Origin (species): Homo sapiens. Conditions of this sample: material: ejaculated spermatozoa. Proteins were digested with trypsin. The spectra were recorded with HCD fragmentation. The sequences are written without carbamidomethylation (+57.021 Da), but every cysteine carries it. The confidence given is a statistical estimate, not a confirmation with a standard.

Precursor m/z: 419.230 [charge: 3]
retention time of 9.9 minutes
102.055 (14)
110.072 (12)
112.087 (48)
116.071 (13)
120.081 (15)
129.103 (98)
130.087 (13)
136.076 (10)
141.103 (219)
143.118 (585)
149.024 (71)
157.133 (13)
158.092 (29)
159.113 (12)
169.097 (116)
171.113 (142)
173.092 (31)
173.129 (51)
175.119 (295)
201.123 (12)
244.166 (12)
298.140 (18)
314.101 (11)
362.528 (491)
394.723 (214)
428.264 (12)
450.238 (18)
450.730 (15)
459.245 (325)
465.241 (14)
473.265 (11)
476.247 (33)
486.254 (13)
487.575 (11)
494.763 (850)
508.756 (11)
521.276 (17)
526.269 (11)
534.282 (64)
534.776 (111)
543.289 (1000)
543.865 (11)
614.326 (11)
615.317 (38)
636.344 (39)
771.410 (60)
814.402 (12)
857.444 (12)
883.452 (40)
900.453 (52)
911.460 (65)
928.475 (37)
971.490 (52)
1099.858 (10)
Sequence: AVPAEGVRTAER
Estimated probability: 99%
Mods: none
Elemental formula: C52H90N18O18
Monoisotopic mass: 1254.6680 Da
Share of listed intensity explained: 88%
Cleavages seen: 6 of 11
Taxon: Homo sapiens
Order not fixed by the main ion series: A1-V2, G6-R8, T9-E11
Peak annotations: immonium E = 102.055, immonium R-NH3 = 112.087, PA-CO internal = 141.103, a2 = 143.118, y1-NH3 = 158.092, PA internal = 169.097, b2 = 171.113, TA internal = 173.092, y1 = 175.119, PAE internal = 298.140, y10+++ = 362.528, y7++ = 394.723, VRTA internal = 428.264, b5-H2O = 450.238, y8-NH3++ = 450.730, y8++ = 459.245, y4 = 476.247, y9-NH3++ = 486.254, y9++ = 494.763, y10-H2O++ = 534.282, y10-NH3++ = 534.776, y10++ = 543.289, y5-NH3 = 615.317, y7-NH3 = 771.410, y8-NH3 = 900.453, y9-NH3 = 971.490